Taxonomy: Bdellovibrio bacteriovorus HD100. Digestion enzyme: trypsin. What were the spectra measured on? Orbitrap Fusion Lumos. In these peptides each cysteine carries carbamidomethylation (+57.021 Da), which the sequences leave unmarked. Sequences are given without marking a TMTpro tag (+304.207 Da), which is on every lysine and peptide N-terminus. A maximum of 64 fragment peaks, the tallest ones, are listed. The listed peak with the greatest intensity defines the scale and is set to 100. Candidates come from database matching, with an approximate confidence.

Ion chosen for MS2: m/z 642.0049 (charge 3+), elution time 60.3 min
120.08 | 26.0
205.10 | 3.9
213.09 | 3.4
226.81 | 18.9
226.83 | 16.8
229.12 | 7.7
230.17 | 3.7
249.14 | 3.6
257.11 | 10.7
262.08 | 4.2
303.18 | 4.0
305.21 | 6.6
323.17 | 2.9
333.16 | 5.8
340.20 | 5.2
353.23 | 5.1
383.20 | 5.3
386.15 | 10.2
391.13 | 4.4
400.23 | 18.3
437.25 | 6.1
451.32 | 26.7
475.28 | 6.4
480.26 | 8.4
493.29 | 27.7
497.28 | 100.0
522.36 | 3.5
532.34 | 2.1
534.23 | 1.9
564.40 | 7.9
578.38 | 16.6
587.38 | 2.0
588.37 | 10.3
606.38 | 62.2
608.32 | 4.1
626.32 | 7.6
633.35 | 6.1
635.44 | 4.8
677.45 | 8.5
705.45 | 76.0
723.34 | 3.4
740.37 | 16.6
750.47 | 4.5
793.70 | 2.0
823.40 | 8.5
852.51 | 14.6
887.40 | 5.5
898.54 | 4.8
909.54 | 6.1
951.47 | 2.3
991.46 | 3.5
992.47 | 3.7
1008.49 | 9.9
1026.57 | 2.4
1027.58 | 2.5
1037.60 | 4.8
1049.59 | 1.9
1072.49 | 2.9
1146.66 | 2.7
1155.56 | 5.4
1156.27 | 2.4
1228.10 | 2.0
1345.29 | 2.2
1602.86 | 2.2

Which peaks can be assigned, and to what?
y3 303.18, y4 400.23, y5 497.28, y5(2+) 249.14, y6 626.32, y7 740.37, y8 887.40, y10 1072.49, b2 493.29, b3 606.38, b4 705.45, b5 852.51, b6 909.54, b7 1037.60, y4-NH3 383.20, y5-NH3 480.26, y6-H2O 608.32, y7-NH3 723.34, y8-CH4SO 823.40, y10-CH4SO 1008.49, y11-CH4SO 1155.56, b2-H2O 475.28, b3-H2O 588.37, a3 578.38, a4 677.45, internal FG 205.10, internal M[+15.9949]N 262.08, internal PPGA 323.17, internal FGQ 333.16, internal M[+15.9949]NE 391.13, imm F 120.08, whole tag 305.21

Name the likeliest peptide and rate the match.
TSLVFGQM[+15.9949]NEPPGAR (0.99)

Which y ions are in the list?
y3, y4, y5, y6, y7, y8 and y10.

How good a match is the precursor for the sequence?
Error +4.4 ppm vs. calculated m/z 642.0021.

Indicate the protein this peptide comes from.
ATP synthase subunit beta (atpD, Q6MGM7), residues 208 to 222.